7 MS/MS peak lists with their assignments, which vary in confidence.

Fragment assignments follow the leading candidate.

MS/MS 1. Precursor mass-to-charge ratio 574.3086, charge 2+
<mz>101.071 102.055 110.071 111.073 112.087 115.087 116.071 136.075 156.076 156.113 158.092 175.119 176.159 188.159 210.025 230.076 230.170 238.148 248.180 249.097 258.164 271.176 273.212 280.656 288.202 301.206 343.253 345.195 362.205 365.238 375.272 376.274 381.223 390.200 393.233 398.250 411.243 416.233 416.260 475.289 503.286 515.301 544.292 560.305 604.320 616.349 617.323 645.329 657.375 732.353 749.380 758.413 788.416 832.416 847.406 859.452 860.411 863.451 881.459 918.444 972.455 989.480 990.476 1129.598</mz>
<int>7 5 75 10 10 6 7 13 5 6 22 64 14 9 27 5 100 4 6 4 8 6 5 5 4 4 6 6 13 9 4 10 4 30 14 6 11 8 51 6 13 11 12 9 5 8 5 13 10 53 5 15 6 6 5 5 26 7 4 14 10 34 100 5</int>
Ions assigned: immonium Q (101.071), immonium R-NH3 (112.087), y1-NH3 (158.092), y1 (175.119), internal GGD (230.076), tag ion (230.170), y2-NH3 (271.176), y2 (288.202), a1 (362.205), b1 (390.200), y3-H2O (398.250), y3 (416.260), a2 (475.289), b2 (503.286), b3 (560.305), b4 (617.323), y6 (645.329), b5 (732.353), y7 (758.413), a6 (832.416), b6 (860.411)
Candidate: [+229.1629]-C[+57.0215]IGGDQLR
Chance of being right: 95%
Alternatives: none found
Mods: a TMT 6/10/11-plex tag on the N-terminus and carbamidomethylation on C1 | From protein: A to I editase domain-containing protein (NEMVEDRAFT_v1g118368, A7SHE8) | Protein's organism: Nematostella vectensis | Observed mass: 1146.603 Da | Residues whose order the peaks leave open: none

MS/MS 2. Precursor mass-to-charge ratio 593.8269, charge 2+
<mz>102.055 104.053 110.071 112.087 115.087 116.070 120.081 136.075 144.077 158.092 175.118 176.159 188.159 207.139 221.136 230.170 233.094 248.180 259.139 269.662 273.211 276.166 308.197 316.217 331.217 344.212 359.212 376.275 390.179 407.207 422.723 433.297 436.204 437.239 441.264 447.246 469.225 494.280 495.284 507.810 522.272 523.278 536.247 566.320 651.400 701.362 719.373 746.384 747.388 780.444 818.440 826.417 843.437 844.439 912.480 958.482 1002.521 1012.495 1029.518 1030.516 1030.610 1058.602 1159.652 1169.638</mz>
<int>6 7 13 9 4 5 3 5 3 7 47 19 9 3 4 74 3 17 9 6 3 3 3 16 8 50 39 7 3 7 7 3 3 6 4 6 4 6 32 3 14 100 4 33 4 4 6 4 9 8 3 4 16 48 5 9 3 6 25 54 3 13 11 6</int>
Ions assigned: immonium E (102.055), immonium M (104.053), immonium R-NH3 (112.087), y1-NH3 (158.092), y1 (175.118), tag ion (230.170), y2-NH3 (259.139), y2 (276.166), internal PPI (308.197), a1 (316.217), b1 (344.212), y3-NH3 (390.179), y3 (407.207), internal PPIE (437.239), b2 (441.264), y4 (536.247), b4 (651.400), y6 (746.384), b5 (780.444), y7-NH3 (826.417), y7 (843.437)
Candidate: [+229.1629]-NPPIEMTR
Chance of being right: 90%
Alternatives: none found
Mods: a TMT 6/10/11-plex tag on the N-terminus | From protein: Mothers against decapentaplegic homolog (NEMVEDRAFT_v1g168041, A7S9L0) | Protein's organism: Nematostella vectensis | Observed mass: 1185.639 Da | Residues whose order the peaks leave open: P3-I4

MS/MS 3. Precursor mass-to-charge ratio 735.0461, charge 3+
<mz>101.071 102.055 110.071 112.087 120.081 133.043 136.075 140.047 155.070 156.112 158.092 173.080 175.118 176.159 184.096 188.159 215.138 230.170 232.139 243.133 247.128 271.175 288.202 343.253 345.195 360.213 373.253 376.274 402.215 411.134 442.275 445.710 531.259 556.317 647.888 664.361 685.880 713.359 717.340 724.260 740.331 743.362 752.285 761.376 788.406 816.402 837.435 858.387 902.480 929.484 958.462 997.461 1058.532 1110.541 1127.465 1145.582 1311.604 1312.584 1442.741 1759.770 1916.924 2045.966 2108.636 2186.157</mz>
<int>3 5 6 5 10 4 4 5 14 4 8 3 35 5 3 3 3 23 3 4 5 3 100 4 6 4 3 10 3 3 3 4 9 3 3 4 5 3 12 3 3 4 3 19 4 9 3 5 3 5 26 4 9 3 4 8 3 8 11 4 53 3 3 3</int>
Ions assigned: immonium E (102.055), immonium R-NH3 (112.087), y1-NH3 (158.092), y1 (175.118), internal LE-CO (215.138), tag ion (230.170), internal LE (243.133), y2-NH3 (271.175), y2 (288.202), b1 (345.195), b2 (402.215), b3 (531.259), b9^2 (664.361), b10-NH3^2 (713.359), b4 (717.340), y7-H2O (743.362), y7 (761.376), a5 (788.406), b5 (816.402), y8-H2O (858.387), b6 (929.484), b15^2 (958.462), b7 (1058.532), y10 (1145.582), b10 (1442.741)
Candidate: [+229.1629]-DGEWVLEIRDPSSSDLR
Chance of being right: 99%
Alternatives: none found
Mods: a TMT 6/10/11-plex tag on the N-terminus | From protein: Uncharacterized protein (NEMVEDRAFT_v1g202596, A7RV52) | Protein's organism: Nematostella vectensis | Observed mass: 2202.116 Da | Residues whose order the peaks leave open: I8-R9, P11-D15

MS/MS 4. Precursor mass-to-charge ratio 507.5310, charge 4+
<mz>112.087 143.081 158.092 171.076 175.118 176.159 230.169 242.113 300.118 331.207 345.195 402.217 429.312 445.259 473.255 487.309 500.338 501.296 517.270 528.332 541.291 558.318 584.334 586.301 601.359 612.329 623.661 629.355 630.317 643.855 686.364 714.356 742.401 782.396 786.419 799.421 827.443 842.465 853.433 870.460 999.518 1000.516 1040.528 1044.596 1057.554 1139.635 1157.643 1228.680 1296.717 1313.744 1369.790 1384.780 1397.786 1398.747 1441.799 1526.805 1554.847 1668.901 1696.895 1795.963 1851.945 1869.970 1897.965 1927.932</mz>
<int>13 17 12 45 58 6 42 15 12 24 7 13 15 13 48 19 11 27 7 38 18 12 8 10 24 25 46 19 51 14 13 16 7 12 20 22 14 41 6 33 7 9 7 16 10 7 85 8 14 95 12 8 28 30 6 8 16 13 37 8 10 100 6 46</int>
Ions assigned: nothing assigned
Candidate: no peptide assigned
Observed mass: 2026.095 Da

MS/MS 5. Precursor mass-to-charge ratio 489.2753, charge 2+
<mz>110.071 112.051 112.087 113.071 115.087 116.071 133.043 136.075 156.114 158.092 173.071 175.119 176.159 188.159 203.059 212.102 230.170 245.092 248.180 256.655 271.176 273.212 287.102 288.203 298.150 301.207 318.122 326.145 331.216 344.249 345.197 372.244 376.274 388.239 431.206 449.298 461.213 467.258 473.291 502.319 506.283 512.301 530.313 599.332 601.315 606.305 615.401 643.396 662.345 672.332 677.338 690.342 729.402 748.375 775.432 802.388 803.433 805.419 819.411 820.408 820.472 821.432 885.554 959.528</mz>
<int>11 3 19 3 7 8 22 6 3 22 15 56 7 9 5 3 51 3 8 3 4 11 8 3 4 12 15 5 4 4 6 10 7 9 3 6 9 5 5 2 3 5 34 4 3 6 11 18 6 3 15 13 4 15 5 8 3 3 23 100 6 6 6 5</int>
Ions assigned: immonium R-NH3 (112.087), immonium C(cam) (133.043), y1-NH3 (158.092), y1 (175.119), tag ion (230.170), y2-NH3 (271.176), a1 (273.212), y2 (288.203), b1 (301.207), a2 (344.249), b2 (372.244), y3-NH3 (431.206), a4 (502.319), b4-H2O (512.301), b4 (530.313), y5 (606.305), a5 (662.345), b5-H2O (672.332), y6 (677.338), b5 (690.342), a6 (775.432), b6 (803.433)
Candidate: [+229.1629]-AAASC[+57.0215]LR
Chance of being right: 75%
Alternatives: none found
Observed mass: 976.536 Da

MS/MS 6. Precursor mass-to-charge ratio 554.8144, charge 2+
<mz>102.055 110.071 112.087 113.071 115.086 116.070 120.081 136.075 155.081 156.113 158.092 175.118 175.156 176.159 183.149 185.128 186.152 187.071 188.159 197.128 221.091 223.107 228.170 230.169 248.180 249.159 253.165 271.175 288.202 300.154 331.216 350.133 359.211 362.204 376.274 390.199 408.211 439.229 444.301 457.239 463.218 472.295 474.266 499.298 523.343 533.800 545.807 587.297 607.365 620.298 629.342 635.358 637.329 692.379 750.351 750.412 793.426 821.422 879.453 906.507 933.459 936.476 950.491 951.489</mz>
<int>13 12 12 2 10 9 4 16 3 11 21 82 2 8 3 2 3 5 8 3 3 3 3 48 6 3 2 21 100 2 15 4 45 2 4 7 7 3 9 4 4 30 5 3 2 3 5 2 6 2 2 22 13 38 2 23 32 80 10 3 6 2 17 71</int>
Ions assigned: immonium E (102.055), immonium R-NH3 (112.087), immonium Y (136.075), y1-NH3 (158.092), y1 (175.118), internal GE (187.071), internal YG (221.091), tag ion (230.169), y2-NH3 (271.175), y2 (288.202), internal GEL (300.154), a1 (331.216), internal YGE (350.133), b1 (359.211), a2 (444.301), y4-NH3 (457.239), internal IYGE (463.218), b2 (472.295), y4 (474.266), p-H2O^2 (545.807), a3 (607.365), y5-NH3 (620.298), b3 (635.358), y5 (637.329), b4 (692.379), y6 (750.412), a5 (793.426), b5 (821.422)
Candidate: [+229.1629]-EIYGELR
Chance of being right: 90%
Alternatives: none found
Mods: a TMT 6/10/11-plex tag on the N-terminus | From protein: Mannosyl-oligosaccharide glucosidase (NEMVEDRAFT_v1g109235, A7S8Y7) | Protein's organism: Nematostella vectensis | Observed mass: 1107.614 Da | Residues whose order the peaks leave open: none

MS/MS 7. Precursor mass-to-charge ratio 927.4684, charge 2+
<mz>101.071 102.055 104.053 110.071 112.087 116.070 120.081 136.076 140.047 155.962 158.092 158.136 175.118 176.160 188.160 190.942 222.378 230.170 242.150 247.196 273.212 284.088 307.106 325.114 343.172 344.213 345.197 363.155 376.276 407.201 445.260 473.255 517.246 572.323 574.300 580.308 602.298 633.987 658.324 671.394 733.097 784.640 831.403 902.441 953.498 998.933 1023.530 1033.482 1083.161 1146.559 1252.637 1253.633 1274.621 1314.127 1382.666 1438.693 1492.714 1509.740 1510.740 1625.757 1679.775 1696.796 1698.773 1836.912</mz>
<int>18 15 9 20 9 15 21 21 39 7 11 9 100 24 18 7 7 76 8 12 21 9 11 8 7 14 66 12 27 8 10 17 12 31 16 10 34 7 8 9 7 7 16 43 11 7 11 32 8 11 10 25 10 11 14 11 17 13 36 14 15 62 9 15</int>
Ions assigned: immonium Q (101.071), immonium E (102.055), immonium M (104.053), immonium R-NH3 (112.087), immonium Y (136.076), y1-NH3 (158.092), y1 (175.118), tag ion (230.170), b1 (345.197), a2 (445.260), b2 (473.255), a3 (574.300), y4 (580.308), b3 (602.298), b5 (831.403), b6 (902.441), y8 (1023.530), b7 (1033.482), b8 (1146.559), y10 (1252.637), b9 (1274.621), y12-NH3 (1492.714), y12 (1509.740)
Candidate: [+229.1629]-DQETQAMLQYLER
Chance of being right: 95%
Alternatives: none found
Mods: a TMT 6/10/11-plex tag on the N-terminus | From protein: Cilia- and flagella-associated protein 45 (NEMVEDRAFT_v1g169166, A7SD44) | Protein's organism: Nematostella vectensis | Observed mass: 1852.922 Da | Residues whose order the peaks leave open: T4-Q5, Y10-E12

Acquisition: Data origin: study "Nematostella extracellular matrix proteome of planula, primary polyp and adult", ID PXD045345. Origin (species): Nematostella vectensis. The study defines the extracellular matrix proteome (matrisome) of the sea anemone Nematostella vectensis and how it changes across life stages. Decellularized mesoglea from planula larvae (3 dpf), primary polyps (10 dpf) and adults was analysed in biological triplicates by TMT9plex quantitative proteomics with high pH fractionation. Protein digestion was performed with trypsin. Source instrument: Q Exactive.